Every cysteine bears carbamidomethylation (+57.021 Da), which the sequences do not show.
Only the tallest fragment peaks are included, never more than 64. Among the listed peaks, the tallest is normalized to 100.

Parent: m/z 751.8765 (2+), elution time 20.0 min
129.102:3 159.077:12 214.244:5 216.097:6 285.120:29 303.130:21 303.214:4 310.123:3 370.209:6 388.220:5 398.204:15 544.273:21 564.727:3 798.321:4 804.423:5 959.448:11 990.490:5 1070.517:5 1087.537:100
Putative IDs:
1. SAGSIPGESSTPERK, 99%
Modified residues: none
Theoretical neutral mass: 1501.7372 Da
Precursor error: +0.8 ppm
Share of listed intensity explained: 86%
Source protein: RHD domain-containing protein (DPMN_096311, A0A9D4L9H9)
Location: 95-109
Taxon: Dreissena polymorpha
Peak identities: y1-H2O (129.10), b2 (159.08), b3 (216.10), b4-H2O (285.12), b4 (303.13), y2 (303.21), b5-H2O (398.20), y10^2 (544.27), y7 (804.42), y9 (990.49), y10-NH3 (1070.52), y10 (1087.54)

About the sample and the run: Sample species: Dreissena polymorpha. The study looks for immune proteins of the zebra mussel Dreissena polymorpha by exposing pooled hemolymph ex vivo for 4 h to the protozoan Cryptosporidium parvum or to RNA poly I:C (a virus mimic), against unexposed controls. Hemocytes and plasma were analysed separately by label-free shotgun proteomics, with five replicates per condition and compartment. Digestion was done with trypsin. The measurements were made on Q Exactive HF.